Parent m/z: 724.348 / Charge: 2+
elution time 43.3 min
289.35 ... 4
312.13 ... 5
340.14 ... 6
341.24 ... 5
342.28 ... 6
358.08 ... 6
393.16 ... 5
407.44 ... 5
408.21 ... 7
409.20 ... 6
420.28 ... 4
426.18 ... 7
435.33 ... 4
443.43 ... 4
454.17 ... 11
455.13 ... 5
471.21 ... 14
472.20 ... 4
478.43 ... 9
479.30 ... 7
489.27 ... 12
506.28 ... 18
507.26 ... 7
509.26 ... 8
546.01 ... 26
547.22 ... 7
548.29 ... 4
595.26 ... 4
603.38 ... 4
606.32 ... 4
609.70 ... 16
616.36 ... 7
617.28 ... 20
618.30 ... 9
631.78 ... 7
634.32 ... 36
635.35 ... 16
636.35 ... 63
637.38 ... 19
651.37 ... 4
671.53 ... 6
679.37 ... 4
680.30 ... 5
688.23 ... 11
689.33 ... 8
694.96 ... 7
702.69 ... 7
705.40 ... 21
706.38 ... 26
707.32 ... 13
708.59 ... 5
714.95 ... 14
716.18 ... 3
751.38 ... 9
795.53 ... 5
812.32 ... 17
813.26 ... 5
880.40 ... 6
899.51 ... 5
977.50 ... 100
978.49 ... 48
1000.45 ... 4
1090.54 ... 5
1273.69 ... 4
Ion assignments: y2 (312.13), y5 (636.35), y6 (751.38), y7 (880.40), y8 (977.50), y8++ (489.27), y9 (1090.54), y9++ (546.01), y10++ (603.38), y11++ (631.78), b4 (358.08), b5 (471.21), b8 (812.32), b12 (1273.69), y3-H2O (393.16), b4-H2O (340.14), b5-NH3 (454.17), b7-H2O (679.37), b7-NH3 (680.30), b5 isotope (472.20), y5 isotope (637.38), b8 isotope (813.26), y8 isotope (978.49)
Best candidate: ANGDLPEDPQVHR (very high)
PTMs: none | Chemical formula: C60H94N20O22 | Calculated monoisotopic mass: 1446.6852 Da | Explained intensity: 51% | Bonds covered: 9 of 12 | Measured neutral mass: 1446.681 Da

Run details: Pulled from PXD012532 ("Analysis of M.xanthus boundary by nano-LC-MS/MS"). Sample origin: Myxococcus xanthus DK 1622. Proteomics of Myxococcus xanthus colony boundaries formed between wild-type DK1622 and the incompatible immunity mutant ΔMXAN_0049 on agar plates. Cells from the boundary zone are compared with cells from non-boundary interaction zones (DK1622 against DK1622 and ΔMXAN_0049 against ΔMXAN_0049), with three biological replicates each. Enzyme used for proteolysis: trypsin. Spectra from LTQ Orbitrap Velos, fragmentation method CID. Fragments were measured at unit resolution, so match them within 0.5 m/z.